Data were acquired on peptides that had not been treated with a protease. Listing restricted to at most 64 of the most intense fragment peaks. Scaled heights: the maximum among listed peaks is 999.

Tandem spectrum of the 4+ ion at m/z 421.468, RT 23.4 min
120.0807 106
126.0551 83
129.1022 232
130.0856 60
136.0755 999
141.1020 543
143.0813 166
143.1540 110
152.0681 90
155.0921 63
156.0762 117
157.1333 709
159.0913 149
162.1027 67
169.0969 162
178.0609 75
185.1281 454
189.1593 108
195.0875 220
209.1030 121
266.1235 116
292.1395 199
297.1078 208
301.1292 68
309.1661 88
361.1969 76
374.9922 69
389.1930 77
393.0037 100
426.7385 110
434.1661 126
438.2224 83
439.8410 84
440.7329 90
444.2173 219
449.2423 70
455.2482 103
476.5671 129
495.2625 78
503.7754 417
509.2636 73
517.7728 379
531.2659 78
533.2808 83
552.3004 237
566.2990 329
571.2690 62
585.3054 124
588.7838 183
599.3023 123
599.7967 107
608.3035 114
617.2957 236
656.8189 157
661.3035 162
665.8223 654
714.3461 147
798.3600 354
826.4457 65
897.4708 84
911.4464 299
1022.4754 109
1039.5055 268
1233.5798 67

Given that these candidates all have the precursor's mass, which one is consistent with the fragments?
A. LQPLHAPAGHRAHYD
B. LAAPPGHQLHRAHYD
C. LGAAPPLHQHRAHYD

Answer: B

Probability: 99%
Fragment ions: 136.0755 = imm(Y), 157.1333 = a2, 665.8223 = y11(2+), 141.1020 = internal AP-CO, 185.1281 = b2, 798.3600 = y6, 911.4464 = y7, 1039.5055 = y8, 617.2957 = y10(2+), 195.0875 = internal GH, 444.2173 = y11(3+), 297.1078 = y2, 292.1395 = internal PGH, 588.7838 = y9(2+), 143.0813 = internal AA, 169.0969 = internal AP, 661.3035 = y5, 656.8189 = y11-H2O(2+), 714.3461 = y12(2+), 476.5671 = y12(3+), 434.1661 = y3, 209.1030 = internal AH, 266.1235 = internal HQ, 1022.4754 = y8-NH3, 533.2808 = internal PGHQL, 389.1930 = internal PPGH, 301.1292 = internal HY, 1233.5798 = y10